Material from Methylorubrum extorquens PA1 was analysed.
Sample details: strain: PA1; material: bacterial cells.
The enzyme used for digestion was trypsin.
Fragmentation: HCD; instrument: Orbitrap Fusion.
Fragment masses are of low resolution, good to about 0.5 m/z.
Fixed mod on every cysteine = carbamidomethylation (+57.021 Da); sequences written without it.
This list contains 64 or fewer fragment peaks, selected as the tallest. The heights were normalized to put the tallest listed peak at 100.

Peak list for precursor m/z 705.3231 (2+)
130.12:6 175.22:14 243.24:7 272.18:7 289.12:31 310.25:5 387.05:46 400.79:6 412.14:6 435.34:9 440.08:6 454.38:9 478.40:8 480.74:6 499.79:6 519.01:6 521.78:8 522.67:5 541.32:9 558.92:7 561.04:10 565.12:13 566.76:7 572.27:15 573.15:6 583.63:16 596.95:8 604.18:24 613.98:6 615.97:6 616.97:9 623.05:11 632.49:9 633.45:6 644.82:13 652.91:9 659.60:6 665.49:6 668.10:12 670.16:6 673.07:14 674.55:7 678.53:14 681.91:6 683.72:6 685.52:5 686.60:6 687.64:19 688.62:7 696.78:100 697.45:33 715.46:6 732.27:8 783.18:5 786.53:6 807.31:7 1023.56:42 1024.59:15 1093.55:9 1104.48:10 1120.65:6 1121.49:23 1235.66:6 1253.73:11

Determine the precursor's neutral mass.
With 1.00728 as the proton mass, (m/z − 1.00728) × 2 = 1408.632 Da.

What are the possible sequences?
  RDDQYGGSLENR (confidence 99%)

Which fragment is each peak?
175.22 [y1]; 289.12 [y2]; 387.05 [b3]; 678.53 [b5]; 696.78 [parent-H2O^2+]; 715.46 [y7-NH3]; 1023.56 [y9]; 1024.59 [y9 M+1]; 1093.55 [a10]; 1104.48 [b10-NH3]; 1120.65 [y10-H2O]; 1121.49 [b10]; 1253.73 [y11]

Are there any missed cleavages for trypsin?
The chain stayed uncut after R1, which makes 1.

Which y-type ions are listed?
y1, y2, y9 and y11.

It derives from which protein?
NADH:flavin oxidoreductase/NADH oxidase (KEC54_12700, A0AAX3WP54), residues 197 to 208 (not unique: other genes encoding it, 1).